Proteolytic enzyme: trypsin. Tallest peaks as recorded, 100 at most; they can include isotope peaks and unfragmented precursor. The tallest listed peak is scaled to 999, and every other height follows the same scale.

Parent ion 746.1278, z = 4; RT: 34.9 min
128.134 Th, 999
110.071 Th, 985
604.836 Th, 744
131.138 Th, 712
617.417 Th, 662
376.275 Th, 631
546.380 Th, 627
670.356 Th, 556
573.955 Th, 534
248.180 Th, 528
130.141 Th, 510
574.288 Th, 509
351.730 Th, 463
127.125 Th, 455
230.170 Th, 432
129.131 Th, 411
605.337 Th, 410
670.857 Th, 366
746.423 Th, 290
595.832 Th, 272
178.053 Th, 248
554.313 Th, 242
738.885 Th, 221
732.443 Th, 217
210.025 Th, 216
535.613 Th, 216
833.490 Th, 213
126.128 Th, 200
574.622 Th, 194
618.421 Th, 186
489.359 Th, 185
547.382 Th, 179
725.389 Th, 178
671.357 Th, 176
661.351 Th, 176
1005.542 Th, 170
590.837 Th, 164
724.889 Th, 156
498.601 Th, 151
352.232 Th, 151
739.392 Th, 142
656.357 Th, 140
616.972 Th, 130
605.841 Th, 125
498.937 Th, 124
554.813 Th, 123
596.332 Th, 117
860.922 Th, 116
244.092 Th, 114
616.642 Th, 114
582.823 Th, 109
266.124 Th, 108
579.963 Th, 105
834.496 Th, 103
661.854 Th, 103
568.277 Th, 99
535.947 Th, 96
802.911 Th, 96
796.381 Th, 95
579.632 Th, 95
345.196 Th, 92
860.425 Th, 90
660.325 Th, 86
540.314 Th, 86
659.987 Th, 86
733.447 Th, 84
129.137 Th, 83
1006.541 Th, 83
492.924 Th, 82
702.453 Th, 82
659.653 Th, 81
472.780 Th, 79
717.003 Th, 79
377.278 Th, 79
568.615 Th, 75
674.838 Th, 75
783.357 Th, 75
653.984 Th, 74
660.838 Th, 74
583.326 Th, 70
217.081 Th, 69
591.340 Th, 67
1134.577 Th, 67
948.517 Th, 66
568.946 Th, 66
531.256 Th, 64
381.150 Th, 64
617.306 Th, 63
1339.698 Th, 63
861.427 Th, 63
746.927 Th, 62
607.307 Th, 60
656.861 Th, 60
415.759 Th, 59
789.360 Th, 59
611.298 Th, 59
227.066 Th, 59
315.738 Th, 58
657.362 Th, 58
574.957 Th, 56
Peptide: [+229.1629]-K[+229.1629]DQGGYTMHQDQEGDTDAGLK[+229.1629] - confident
Modifications: a TMT 6/10/11-plex tag on the N-terminus, a TMT 6/10/11-plex tag on K1 and a TMT 6/10/11-plex tag on K21; Elemental formula: C117[13C]12H204N31[15N]3O44S; Calculated mass: 2980.4805 Da; Precursor error: +0.5 ppm; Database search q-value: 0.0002; Source protein: Microtubule-associated protein tau (MAPT, P10636); Location: 24-44; Measured neutral mass: 2980.482 Da; Stretches of unproven order: K1-D2
Assignments: 128.13 = tag reporter; 110.07 = imm. H; 604.84 = b7(2+); 131.14 = tag reporter; 617.42 = y4; 376.28 = y1; 546.38 = y3; 670.36 = b8(2+); 573.96 = b11(3+); 130.14 = tag reporter; 574.29 = b11(3+)+i; 351.73 = b2(2+); 127.13 = tag reporter; 230.17 = cleaved tag; 129.13 = tag reporter; 605.34 = b7(2+)+i; 670.86 = b8(2+)+i; 595.83 = b7-H2O(2+); 554.31 = b6(2+); 738.89 = b9(2+); 732.44 = y5; 535.61 = b10(3+); 833.49 = y6; 126.13 = tag reporter; 574.62 = b11(3+)+2i; 618.42 = y4+i; 489.36 = y2; 547.38 = y3+i; 671.36 = b8(2+)+2i; 661.35 = b8-H2O(2+); 1005.54 = y8; 352.23 = b2(2+)+i; 739.39 = b9(2+)+i; 616.97 = b12(3+)+i; 605.84 = b7(2+)+2i; 554.81 = b6(2+)+i; 596.33 = b7-H2O(2+)+i; 860.92 = b11(2+)+i; 244.09 = DQ internal; 616.64 = b12(3+); 266.12 = HQ internal; 834.50 = y6+i; 661.85 = b8-H2O(2+)+i; 535.95 = b10(3+)+i; 802.91 = b10(2+); 860.43 = b11(2+); 660.33 = b13(3+)+2i; 659.99 = b13(3+)+i; 733.45 = y5+i; 129.14 = tag reporter; 1006.54 = y8+i; 492.92 = b9(3+); 702.45 = b2; 659.65 = b13(3+); 472.78 = b5(2+); 717.00 = b15(3+); 377.28 = y1+i; 217.08 = DT internal; 1134.58 = y9; 948.52 = y7; 381.15 = HQD internal; 617.31 = b12(3+)+2i; 1339.70 = b8; 861.43 = b11(2+)+2i; 415.76 = b3(2+); 574.96 = b11(3+)+3i